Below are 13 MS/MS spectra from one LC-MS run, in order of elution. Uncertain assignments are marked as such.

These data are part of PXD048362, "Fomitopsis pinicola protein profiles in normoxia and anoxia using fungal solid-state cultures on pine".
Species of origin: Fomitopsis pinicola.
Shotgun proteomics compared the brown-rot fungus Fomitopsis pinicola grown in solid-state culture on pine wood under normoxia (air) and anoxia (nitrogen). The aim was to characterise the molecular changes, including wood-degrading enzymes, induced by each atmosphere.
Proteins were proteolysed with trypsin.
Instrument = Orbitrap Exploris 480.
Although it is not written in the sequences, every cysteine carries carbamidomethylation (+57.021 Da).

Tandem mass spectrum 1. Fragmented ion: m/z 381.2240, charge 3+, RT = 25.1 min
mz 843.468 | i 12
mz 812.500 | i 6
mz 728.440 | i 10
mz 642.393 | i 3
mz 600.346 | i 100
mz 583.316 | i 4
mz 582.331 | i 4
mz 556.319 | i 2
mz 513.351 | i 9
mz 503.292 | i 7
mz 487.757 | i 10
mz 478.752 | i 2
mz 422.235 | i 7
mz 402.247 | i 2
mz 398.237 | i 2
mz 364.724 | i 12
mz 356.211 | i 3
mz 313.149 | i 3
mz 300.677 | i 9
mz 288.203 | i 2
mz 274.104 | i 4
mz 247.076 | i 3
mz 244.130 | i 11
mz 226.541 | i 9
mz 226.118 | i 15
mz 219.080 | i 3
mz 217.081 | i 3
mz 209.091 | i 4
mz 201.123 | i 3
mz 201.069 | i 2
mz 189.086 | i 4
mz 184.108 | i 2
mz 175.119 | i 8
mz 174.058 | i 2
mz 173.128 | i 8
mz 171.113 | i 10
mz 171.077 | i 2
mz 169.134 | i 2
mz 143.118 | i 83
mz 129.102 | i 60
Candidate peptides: {"ISEGLEPLRK": 0.90}
Protein match: Cullin-1 (FOMPIDRAFT_1024606, S8E0W2); Stretches of unproven order: I1-S2, G4-L5, P7-K10
Ion assignments: y1-H2O (129.102) | a2 (173.128) | b2 (201.123) | y7-NH3^2 (398.237) | y4 (513.351) | y5 (642.393) | y7 (812.500)
Likely interfering peptide: GLMDKPTNIR, charge 3, m/z 382.21; its peaks: b2 (171.113) | y1 (175.119) | y2 (288.203) | y3 (402.247) | y4 (503.292) | y5 (600.346) | y6 (728.440) | y7 (843.468)

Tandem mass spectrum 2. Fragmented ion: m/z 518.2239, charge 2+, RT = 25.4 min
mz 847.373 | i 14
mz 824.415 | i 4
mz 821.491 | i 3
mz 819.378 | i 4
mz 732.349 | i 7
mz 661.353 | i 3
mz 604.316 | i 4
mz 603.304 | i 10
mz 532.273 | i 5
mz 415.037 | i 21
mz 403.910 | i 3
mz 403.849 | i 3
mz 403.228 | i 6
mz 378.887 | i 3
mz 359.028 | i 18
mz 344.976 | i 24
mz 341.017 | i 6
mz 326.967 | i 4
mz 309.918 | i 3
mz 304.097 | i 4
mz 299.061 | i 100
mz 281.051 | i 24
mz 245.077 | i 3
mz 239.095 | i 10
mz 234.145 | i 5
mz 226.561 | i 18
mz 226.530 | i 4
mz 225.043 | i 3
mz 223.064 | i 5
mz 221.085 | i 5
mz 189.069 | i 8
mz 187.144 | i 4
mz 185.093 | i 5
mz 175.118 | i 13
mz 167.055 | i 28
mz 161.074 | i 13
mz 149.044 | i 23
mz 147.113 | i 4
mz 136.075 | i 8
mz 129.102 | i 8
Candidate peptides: {"GMDEAELDR": 0.99}
Protein match: Glycoside hydrolase family 5 domain-containing protein (FOMPIDRAFT_139258, S8ECE4); Stretches of unproven order: G1-M2, L7-D8
Ion assignments: a2 (161.074) | y1 (175.118) | b2 (189.069) | b3 (304.097) | y3 (403.228) | y4 (532.273) | y5 (603.304) | y6 (732.349) | y7 (847.373)

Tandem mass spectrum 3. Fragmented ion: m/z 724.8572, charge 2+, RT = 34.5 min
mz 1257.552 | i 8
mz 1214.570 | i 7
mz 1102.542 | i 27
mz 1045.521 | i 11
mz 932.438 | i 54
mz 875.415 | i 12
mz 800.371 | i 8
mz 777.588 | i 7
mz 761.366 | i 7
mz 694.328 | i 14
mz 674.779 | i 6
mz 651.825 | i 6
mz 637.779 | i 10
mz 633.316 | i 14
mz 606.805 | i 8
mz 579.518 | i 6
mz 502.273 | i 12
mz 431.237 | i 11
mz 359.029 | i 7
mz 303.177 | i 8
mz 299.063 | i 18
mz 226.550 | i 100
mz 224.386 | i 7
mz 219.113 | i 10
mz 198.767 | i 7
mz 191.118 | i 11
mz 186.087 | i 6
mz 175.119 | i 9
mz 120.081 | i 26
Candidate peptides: {"FAQGLGNQMAGAQR": 0.99}
Stretches of unproven order: F1-A2, G11-A12
Ion assignments: imm. F (120.081) | y1 (175.119) | int(QG) (186.087) | a2 (191.118) | b2 (219.113) | y2 (303.177) | y4 (431.237) | y5 (502.273) | y6 (633.316) | y7 (761.366) | y8 (875.415) | y9 (932.438) | y10 (1045.521) | y11 (1102.542)

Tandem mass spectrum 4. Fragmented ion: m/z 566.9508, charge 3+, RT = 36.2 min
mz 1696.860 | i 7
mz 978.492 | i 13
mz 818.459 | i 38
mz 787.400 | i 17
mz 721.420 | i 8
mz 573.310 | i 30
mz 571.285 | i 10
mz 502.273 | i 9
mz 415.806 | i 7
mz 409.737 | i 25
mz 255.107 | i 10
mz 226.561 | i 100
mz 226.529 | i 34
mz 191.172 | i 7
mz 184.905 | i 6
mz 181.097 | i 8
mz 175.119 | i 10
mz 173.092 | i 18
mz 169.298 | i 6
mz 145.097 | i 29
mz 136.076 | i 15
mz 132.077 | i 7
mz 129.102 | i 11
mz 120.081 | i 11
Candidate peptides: {"TAANSIYCPPHLQAR": 0.90}
Stretches of unproven order: T1-A2, A3-I6, P10-A14
Ion assignments: imm. Y (136.076) | a2 (145.097) | b2 (173.092) | y1 (175.119) | y7^2 (409.737) | y9^2 (571.285) | y6 (721.420) | y7 (818.459) | y8 (978.492)

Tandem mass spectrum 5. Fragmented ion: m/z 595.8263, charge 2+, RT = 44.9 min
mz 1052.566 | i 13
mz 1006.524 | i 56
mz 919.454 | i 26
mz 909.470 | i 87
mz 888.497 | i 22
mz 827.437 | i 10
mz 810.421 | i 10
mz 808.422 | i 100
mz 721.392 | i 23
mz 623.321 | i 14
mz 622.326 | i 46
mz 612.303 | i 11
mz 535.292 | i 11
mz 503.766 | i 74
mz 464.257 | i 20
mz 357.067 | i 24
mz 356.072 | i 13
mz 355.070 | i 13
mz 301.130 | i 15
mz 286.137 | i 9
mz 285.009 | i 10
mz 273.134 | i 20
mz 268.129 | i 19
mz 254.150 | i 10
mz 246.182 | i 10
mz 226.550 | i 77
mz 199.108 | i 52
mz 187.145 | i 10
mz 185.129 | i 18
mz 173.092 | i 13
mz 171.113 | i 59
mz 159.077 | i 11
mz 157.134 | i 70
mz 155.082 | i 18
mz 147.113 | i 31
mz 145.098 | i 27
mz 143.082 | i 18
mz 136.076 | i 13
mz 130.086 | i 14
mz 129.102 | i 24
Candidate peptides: {"ALPTSVSASMVK": 0.99}
Protein match: D-xylose 1-dehydrogenase (NADP(+), D-xylono-1,5-lactone-forming) (DAEQUDRAFT_731198, A0A165MG21); Stretches of unproven order: A1-L2, S9-M10
Ion assignments: y1-H2O (129.102) | y1-NH3 (130.086) | y1 (147.113) | a2 (157.134) | int(SA) (159.077) | int(PT-CO) (171.113) | b2 (185.129) | int(PT) (199.108) | y2 (246.182) | y4 (464.257) | y10^2 (503.766) | y5 (535.292) | y6 (622.326) | y7 (721.392) | y8 (808.422) | y9 (909.470) | y10 (1006.524)

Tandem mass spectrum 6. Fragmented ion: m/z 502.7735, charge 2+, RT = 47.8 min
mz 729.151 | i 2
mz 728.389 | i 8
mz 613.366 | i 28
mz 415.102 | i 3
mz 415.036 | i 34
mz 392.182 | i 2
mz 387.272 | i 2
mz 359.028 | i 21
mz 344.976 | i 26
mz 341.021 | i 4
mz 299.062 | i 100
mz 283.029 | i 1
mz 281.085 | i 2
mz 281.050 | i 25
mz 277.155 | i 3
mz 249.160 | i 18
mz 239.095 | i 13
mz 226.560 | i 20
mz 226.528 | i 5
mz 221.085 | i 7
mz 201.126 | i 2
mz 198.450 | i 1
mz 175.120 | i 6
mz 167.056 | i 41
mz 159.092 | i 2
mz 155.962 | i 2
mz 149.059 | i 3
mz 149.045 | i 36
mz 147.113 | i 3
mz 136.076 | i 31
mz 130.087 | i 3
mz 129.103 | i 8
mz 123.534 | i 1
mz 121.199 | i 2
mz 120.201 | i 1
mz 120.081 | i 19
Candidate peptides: {"YLDPELVR": 0.95}
Protein match: Aldehyde dehydrogenase (FOMPIDRAFT_62497, S8DP25); Stretches of unproven order: Y1-L2, P4-E5, L6-V7
Ion assignments: imm. Y (136.076) | y1 (175.120) | a2 (249.160) | b2 (277.155) | y3 (387.272) | b3 (392.182) | y5 (613.366) | y6 (728.389)

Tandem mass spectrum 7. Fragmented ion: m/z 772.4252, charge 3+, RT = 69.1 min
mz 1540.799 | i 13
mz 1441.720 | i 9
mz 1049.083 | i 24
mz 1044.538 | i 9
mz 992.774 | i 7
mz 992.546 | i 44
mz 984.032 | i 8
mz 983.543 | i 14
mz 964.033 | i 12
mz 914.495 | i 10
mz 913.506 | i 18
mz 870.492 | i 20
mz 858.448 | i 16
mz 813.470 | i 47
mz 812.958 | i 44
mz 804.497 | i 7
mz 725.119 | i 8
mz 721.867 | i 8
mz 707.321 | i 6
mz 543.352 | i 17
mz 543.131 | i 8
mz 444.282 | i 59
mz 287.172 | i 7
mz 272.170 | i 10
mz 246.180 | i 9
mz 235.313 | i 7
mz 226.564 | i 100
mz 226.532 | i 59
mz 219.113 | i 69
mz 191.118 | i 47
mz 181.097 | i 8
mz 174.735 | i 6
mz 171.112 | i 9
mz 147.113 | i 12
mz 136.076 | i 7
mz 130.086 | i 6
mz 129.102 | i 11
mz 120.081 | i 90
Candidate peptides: {"FALGTSNPSALRETVVEVPTVK": 0.90}
Stretches of unproven order: F1-A2, S6-N7, P8-E17, P19-T20
Ion assignments: imm. F (120.081) | y1-H2O (129.102) | y1-NH3 (130.086) | y1 (147.113) | int(LG) (171.112) | a2 (191.118) | b2 (219.113) | y2 (246.180) | y4 (444.282) | y5 (543.352) | y15^2 (812.958) | y17^2 (913.506) | y18^2 (964.033) | y19-H2O^2 (983.543) | y19-NH3^2 (984.032) | y19^2 (992.546) | y20^2 (1049.083)

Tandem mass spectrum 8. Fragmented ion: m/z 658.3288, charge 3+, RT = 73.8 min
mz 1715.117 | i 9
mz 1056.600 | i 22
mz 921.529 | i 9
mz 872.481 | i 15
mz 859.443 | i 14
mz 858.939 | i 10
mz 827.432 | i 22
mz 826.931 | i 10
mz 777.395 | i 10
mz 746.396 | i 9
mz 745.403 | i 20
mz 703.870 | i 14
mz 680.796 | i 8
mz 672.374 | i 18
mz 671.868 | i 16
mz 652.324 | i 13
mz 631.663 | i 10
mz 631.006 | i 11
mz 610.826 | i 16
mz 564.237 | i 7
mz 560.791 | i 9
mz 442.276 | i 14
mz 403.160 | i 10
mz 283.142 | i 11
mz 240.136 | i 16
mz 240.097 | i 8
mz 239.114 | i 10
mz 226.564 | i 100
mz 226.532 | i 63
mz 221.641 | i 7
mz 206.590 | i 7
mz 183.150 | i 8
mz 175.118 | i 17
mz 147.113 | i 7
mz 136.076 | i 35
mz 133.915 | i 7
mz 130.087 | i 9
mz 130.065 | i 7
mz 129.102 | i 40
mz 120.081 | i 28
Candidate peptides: {"QQYFWTAASLADIM[+15.9949]RR": 0.90}
Protein match: Alpha-1,4 glucan phosphorylase (FOMPIDRAFT_1124792, S8FLU7); Stretches of unproven order: Y3-F4, T6-L10, A11-R15
Ion assignments: imm. F (120.081) | imm. Y (136.076) | y1 (175.118) | b2-H2O (239.114) | b2-NH3 (240.097) | b3-NH3 (403.160) | y11^2 (610.826) | p-H2O^3 (652.324) | y12-CH4SO^2 (671.868) | y12-CH4SO^2+i (672.374) | y12^2 (703.870) | y6 (777.395) | y14-CH4SO^2 (826.931) | y14^2 (858.939) | y14^2+i (859.443) | y7-H2O (872.481)

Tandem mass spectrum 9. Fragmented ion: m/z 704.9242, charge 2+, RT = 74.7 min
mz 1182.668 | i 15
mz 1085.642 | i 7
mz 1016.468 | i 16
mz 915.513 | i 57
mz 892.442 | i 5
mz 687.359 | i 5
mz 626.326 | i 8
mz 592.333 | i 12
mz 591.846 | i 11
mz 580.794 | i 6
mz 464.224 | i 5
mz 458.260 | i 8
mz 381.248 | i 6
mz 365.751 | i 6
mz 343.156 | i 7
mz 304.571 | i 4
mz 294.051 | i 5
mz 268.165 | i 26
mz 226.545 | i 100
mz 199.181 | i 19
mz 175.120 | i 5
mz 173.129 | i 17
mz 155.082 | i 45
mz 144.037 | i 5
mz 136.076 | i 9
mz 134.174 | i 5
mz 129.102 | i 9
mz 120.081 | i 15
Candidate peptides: {"ILPGLPLSEASAIK": 0.90}
Protein match: Amidohydrolase-related domain-containing protein (FOMPIDRAFT_1128965, S8FFQ5); Stretches of unproven order: P3-G4, P6-K14
Ion assignments: y1-H2O (129.102) | a2 (199.181) | int(LPG) (268.165) | b4 (381.248) | y9^2 (458.260) | y12^2 (591.846) | y7-H2O (687.359) | y9 (915.513) | y12 (1182.668)

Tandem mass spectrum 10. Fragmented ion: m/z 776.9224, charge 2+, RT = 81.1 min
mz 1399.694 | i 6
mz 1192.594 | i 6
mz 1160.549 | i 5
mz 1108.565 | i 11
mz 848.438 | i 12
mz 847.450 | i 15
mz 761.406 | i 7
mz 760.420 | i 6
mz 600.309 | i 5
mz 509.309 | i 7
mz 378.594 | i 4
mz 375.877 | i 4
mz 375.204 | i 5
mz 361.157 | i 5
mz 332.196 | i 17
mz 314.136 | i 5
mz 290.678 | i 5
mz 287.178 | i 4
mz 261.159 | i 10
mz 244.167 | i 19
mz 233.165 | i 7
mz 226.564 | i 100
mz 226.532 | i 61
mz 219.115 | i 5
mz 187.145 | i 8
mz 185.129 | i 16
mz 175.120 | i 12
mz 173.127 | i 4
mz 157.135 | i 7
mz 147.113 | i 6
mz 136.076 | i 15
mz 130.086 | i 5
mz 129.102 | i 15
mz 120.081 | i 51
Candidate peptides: {"IAFLNFSSGTTGLPK": 0.99}
Stretches of unproven order: I1-A2, N5-F6, S8-L13
Ion assignments: imm. F (120.081) | y1-H2O (129.102) | y1-NH3 (130.086) | y1 (147.113) | a2 (157.135) | b2 (185.129) | y2 (244.167) | b3 (332.196) | int(FLN) (375.204) | y8 (760.420) | y9 (847.450) | y11 (1108.565)

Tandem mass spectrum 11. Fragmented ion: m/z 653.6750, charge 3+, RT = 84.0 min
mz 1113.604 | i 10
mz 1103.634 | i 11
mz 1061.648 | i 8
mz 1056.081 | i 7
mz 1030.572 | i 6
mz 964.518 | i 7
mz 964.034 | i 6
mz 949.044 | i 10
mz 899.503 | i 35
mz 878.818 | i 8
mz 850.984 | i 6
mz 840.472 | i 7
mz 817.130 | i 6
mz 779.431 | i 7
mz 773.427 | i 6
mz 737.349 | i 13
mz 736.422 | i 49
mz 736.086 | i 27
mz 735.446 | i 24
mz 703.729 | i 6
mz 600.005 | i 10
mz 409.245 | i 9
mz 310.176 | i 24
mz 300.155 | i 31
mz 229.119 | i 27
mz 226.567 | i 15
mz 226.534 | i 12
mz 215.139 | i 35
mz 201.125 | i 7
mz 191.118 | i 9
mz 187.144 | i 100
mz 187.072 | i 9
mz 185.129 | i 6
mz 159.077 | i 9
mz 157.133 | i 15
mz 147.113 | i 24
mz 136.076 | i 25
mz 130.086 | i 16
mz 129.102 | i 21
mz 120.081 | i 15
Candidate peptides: {"AFTLYTTLDDLKGFPEK": 0.60, "another sequence or form": 0.40}
Ion assignments: imm. F (120.081) | y1-H2O (129.102) | y1-NH3 (130.086) | imm. Y (136.076) | y1 (147.113) | a2 (191.118)

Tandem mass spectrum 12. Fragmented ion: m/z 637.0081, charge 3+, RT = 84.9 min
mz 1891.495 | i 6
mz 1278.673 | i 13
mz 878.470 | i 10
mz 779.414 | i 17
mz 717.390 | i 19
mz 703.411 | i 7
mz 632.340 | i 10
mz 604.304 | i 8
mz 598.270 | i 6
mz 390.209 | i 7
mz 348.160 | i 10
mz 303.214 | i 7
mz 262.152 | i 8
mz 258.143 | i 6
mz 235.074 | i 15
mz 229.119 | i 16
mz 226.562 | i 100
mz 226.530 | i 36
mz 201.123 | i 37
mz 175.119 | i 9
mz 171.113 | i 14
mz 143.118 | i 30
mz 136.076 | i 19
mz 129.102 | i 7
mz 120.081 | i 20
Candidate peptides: {"AVSM[+15.9949]IITDLAVFDVDRK": 0.90}
Protein match: Succinyl-CoA:3-ketoacid-coenzyme A transferase (FOMPIDRAFT_158854, S8EPL1); Stretches of unproven order: A1-V2, M4-I6, T7-A10, D13-D15, R16-K17
Ion assignments: imm. F (120.081) | y1-H2O (129.102) | a2 (143.118) | b2 (171.113) | b3 (258.143) | y2 (303.214) | int(SM[+15.9949]I) (348.160) | y6^2 (390.209) | y5 (632.340) | y6 (779.414) | y7 (878.470) | y11 (1278.673)

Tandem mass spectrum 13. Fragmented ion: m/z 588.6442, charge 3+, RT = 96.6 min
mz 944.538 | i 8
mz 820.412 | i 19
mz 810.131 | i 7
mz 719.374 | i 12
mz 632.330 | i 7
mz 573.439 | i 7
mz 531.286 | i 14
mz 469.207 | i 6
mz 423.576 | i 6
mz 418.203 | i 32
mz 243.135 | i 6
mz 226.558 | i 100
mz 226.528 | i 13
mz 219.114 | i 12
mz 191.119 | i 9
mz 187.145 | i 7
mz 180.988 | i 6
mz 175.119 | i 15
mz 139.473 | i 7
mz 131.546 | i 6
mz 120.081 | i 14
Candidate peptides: {"FALEVVDAVTSTIGADR": 0.90}
Protein match: NADH flavin oxidoreductase/NADH oxidase (FOMPIDRAFT_147664, S8FIH8); Stretches of unproven order: F1-A2, L3-V9, G14-D16
Ion assignments: imm. F (120.081) | y1 (175.119) | a2 (191.119) | b2 (219.114) | int(LE) (243.135) | y4 (418.203) | y5 (531.286) | y6 (632.330) | y7 (719.374) | y8 (820.412)